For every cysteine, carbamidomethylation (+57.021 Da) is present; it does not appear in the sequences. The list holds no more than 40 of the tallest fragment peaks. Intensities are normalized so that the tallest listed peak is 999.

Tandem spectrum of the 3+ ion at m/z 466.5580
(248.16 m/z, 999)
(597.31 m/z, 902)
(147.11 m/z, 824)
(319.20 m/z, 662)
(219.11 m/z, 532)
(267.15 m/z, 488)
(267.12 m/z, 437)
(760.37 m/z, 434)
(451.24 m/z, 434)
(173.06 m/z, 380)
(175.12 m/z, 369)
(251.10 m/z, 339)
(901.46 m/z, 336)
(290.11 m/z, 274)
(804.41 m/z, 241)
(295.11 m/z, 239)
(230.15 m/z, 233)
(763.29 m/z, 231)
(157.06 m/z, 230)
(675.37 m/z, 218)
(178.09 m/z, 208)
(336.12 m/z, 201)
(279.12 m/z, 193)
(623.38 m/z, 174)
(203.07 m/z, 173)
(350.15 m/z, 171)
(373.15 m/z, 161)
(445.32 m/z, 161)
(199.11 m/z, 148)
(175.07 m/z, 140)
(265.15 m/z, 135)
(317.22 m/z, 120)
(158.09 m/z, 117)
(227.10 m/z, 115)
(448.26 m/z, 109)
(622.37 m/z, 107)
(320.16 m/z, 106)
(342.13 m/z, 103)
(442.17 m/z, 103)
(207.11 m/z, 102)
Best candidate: FFSDPEDDKGLK
Conf.: secure, 99%
Chemical formula: C63H92N14O22
Calculated monoisotopic mass: 1396.6511 Da
Precursor mass error: +0.8 ppm
Bonds covered: 6 of 11
Protein's organism: Bombyx mori
Precursor neutral mass: 1396.652 Da
Ion assignments:
(248.16 m/z, 999) none
(597.31 m/z, 902) none
(147.11 m/z, 824) y1
(319.20 m/z, 662) none
(219.11 m/z, 532) none
(267.15 m/z, 488) a2
(267.12 m/z, 437) none
(760.37 m/z, 434) none
(451.24 m/z, 434) y8++
(173.06 m/z, 380) none
(175.12 m/z, 369) none
(251.10 m/z, 339) none
(901.46 m/z, 336) y8
(290.11 m/z, 274) none
(804.41 m/z, 241) y7
(295.11 m/z, 239) none
(230.15 m/z, 233) none
(763.29 m/z, 231) none
(157.06 m/z, 230) none
(675.37 m/z, 218) y6
(178.09 m/z, 208) none
(336.12 m/z, 201) none
(279.12 m/z, 193) none
(623.38 m/z, 174) none
(203.07 m/z, 173) none
(350.15 m/z, 171) none
(373.15 m/z, 161) none
(445.32 m/z, 161) y4
(199.11 m/z, 148) none
(175.07 m/z, 140) none
(265.15 m/z, 135) none
(317.22 m/z, 120) y3
(158.09 m/z, 117) none
(227.10 m/z, 115) none
(448.26 m/z, 109) none
(622.37 m/z, 107) none
(320.16 m/z, 106) none
(342.13 m/z, 103) DPE internal
(442.17 m/z, 103) none
(207.11 m/z, 102) none

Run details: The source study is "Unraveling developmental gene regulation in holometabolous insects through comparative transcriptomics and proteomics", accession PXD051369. In terms of species, the sample is from Bombyx mori. Protease used: trypsin. The peptide ions were fragmented by HCD; the mass spectrometer was Orbitrap Exploris 480.